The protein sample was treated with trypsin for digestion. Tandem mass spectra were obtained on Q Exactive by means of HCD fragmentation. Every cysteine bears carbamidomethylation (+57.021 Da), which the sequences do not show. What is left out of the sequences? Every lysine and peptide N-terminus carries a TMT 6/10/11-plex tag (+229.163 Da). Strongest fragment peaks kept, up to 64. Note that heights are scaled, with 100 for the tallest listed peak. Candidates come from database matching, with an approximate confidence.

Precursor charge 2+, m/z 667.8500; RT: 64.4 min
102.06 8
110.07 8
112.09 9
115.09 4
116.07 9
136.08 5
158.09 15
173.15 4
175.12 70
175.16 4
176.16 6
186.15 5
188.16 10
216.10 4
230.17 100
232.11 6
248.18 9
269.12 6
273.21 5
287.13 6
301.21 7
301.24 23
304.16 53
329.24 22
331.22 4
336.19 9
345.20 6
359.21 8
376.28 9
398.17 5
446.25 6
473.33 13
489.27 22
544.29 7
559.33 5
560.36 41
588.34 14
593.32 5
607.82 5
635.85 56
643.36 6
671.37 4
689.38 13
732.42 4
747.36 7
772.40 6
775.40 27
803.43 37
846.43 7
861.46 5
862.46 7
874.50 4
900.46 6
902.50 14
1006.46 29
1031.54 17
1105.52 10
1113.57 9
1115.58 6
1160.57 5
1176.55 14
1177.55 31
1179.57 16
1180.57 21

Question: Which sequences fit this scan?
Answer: VCVTNVEER (0.99)

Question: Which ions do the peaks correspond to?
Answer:
175.12: y1 +R
304.16: y2 +E
747.36: y6
846.43: y7 +V
1006.46: y8 +C
329.24: b1 +V
489.27: b2 +C
588.34: b3 +V
689.38: b4 +T
803.43: b5 +N
902.50: b6 +V
1031.54: b7 +E
1160.57: b8 +E
158.09: y1-NH3
287.13: y2-NH3
671.37: b4-H2O
301.24: a1
874.50: a6
102.06: immonium E
112.09: immonium R-NH3
230.17: whole tag

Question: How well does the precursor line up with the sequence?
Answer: Theoretical m/z 667.8504; mass error -0.6 ppm.

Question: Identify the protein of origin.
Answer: Rho GTPase-activating protein 29 (Arhgap29, Q8CGF1), residues 391 to 399.

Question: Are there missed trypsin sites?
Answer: No site was missed.

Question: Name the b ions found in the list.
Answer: b1, b2, b3, b4, b5, b6, b7 and b8.